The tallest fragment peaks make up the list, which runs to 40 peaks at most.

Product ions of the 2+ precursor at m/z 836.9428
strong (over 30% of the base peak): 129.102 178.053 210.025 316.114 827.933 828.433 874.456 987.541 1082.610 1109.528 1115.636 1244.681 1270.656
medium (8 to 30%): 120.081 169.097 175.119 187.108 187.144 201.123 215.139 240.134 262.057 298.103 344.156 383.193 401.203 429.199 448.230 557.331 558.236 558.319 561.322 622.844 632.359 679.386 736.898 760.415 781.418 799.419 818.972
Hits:
1. EADIEKLNQALC[Carbamidomethyl]LR [90%]
Modified residues: carbamidomethylation on C12
Theoretical neutral mass: 1671.8614 Da
Precursor mass error: +5.8 ppm
Explained intensity: 56%
Backbone bonds with an ion: 11 of 13
Neutral mass: 1671.871 Da
Residues whose order the peaks leave open: E1-A2, C12-L13
Interpreted peaks:
y1 175.12
b3-H2O 298.10
b3 316.11
a4 401.20
b4 429.20
y3 448.23
b5 558.24
y9 2+ 558.32
y4 561.32
y10 2+ 622.84
y5 632.36
y11 2+ 679.39
y12 2+ 736.90
y6 760.42
b7-H2O 781.42
b7 799.42
p-H2O 2+ 827.93
p-NH3 2+ 828.43
y7 874.46
y8 987.54
y9 1115.64
y10 1244.68

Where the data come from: The study's record names Homo sapiens and Mus musculus. For digestion, trypsin was used. For these measurements the instrument was Q Exactive.